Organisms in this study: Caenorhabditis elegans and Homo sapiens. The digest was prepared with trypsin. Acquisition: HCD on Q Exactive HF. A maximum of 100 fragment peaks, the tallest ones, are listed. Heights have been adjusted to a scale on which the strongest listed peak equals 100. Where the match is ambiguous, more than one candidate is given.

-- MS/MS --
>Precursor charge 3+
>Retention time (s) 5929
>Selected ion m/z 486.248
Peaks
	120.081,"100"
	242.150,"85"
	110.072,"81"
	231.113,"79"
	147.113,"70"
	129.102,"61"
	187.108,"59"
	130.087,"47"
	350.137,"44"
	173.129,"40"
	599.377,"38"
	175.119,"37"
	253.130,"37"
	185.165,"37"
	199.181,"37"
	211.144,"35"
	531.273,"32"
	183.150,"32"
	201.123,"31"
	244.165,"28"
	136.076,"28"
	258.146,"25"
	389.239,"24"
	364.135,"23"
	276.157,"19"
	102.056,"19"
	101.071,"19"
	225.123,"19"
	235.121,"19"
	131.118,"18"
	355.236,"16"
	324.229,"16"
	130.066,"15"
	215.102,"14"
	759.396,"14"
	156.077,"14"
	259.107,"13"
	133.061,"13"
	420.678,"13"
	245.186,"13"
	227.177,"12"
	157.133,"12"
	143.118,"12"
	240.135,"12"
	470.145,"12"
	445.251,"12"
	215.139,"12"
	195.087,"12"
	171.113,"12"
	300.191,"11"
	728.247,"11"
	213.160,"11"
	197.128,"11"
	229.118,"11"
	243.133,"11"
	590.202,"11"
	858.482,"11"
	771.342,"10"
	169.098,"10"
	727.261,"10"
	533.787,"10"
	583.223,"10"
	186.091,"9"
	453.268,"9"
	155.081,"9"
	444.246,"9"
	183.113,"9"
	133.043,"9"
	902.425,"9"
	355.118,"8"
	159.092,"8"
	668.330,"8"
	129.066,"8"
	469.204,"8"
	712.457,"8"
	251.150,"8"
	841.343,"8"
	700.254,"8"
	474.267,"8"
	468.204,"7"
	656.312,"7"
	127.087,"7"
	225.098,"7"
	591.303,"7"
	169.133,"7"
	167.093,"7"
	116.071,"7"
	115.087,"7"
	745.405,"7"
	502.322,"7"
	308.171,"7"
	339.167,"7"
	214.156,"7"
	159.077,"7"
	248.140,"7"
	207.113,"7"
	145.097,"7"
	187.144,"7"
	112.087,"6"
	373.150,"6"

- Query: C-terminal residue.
  Lysine (K).

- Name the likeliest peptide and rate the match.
  1) QFDC(cam)GHLPILEK (0.99)

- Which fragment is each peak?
  101.07: a1, 102.06: imm E, 110.07: imm H, 120.08: imm F, 129.10: y1-18, 130.07: y2-17^2+, 130.09: y1-17, 133.04: imm C(cam), 147.11: y1, 248.14: a2, 258.15: y2-18, 259.11: b2-17, 276.16: y2, 300.19: y5^2+, 308.17: int GHL, 324.23: int LPI, 355.12: int C(cam)GH, 364.14: b6-18^2+, 373.15: b3-18, 389.24: y3, 420.68: b7-18^2+, 453.27: int PILE, 468.20: int C(cam)GHL, 469.20: b8-18^2+, 470.15: int DC(cam)GH, 502.32: y4, 533.79: y9^2+, 590.20: b5-18, 599.38: y5, 712.46: y6, 727.26: b6-18, 728.25: b6-17

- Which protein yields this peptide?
  Alpha-1,6-mannosyl-glycoprotein 2-beta-N-acetylglucosaminyltransferase (C16D9.4, Q22898, Caenorhabditis elegans), residues 102 to 113.